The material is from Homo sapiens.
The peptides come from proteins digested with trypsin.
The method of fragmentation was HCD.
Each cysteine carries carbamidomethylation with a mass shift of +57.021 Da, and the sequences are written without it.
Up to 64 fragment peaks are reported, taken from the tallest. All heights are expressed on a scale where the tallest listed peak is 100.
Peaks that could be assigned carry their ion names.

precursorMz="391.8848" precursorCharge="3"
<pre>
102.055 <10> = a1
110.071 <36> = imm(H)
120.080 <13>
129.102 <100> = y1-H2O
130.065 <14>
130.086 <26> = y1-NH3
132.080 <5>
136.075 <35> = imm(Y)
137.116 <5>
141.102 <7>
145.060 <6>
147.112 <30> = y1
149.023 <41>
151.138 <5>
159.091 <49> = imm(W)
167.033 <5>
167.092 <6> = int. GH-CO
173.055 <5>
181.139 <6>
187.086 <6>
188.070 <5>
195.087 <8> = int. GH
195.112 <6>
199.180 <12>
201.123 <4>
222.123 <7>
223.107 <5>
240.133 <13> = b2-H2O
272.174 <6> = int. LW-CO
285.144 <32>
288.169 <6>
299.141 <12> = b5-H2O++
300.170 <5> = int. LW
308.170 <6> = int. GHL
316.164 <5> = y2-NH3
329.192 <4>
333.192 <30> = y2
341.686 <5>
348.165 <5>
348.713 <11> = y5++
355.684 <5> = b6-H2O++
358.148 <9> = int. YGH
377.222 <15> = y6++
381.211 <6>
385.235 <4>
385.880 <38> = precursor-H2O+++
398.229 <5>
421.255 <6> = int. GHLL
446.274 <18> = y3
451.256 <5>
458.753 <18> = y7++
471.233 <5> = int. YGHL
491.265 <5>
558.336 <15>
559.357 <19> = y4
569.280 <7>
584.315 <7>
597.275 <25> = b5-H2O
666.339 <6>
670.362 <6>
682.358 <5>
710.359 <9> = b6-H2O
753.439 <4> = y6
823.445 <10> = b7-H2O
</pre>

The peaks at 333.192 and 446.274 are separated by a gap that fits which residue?
A difference of 113.082 is observed; it matches leucine or isoleucine (L/I), residue mass 113.084.

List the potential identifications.
EKYGHLLWK [secure, 99%]